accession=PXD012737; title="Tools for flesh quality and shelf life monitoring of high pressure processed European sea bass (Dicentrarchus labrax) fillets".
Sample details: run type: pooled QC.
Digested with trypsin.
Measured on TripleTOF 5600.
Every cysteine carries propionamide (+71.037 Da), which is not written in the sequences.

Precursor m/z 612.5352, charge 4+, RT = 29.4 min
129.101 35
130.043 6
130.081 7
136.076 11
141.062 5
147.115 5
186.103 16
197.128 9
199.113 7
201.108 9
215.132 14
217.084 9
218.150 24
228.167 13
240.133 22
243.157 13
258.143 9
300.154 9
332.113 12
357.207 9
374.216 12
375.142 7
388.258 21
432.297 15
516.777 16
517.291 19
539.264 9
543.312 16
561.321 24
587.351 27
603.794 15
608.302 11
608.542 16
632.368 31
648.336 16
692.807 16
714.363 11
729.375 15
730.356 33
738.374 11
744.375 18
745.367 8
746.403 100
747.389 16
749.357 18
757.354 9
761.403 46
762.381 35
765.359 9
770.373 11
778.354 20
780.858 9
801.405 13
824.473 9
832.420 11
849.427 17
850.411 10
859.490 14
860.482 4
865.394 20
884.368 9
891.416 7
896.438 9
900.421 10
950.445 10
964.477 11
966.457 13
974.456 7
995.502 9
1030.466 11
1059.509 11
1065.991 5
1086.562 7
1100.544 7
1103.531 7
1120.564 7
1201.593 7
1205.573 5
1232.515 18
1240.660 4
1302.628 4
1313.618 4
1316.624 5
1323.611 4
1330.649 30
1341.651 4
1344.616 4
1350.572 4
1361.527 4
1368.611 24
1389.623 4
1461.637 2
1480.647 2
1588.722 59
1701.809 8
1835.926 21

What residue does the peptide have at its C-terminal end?
The residue is lysine (K).

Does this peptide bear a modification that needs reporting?
Yes. Modification(s): oxidation on M7.

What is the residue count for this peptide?
Its length is 21 residues.

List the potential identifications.
  EKSEYKM[+15.9949]EIDDLTSNMEAVAK (prob. 0.99)

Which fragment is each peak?
129.101 (y1-H2O), 136.076 (imm(Y)), 147.115 (y1), 218.150 (y2), 240.133 (b2-H2O), 258.143 (b2), 388.258 (y4), 517.291 (y5), 648.336 (y6), 692.807 (b11²⁺), 744.375 (y7-H2O), 745.367 (y7-NH3), 749.357 (b12²⁺), 762.381 (y7), 849.427 (y8), 891.416 (b15-H2O²⁺), 900.421 (b15²⁺), 950.445 (y9), 1030.466 (b17²⁺), 1205.573 (b10-CH4SO), 1480.647 (b12-NH3)

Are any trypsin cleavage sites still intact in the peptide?
No cut occurred after K2 and K6, so the count is 2.

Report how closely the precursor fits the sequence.
Using the theoretical m/z of 612.5384, one obtains an error of -5.2 ppm.

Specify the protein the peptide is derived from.
Myosin heavy chain, fast skeletal muscle (A0A8P4GDF1), residues 1203 to 1223; it is shared, with other genes numbering 15.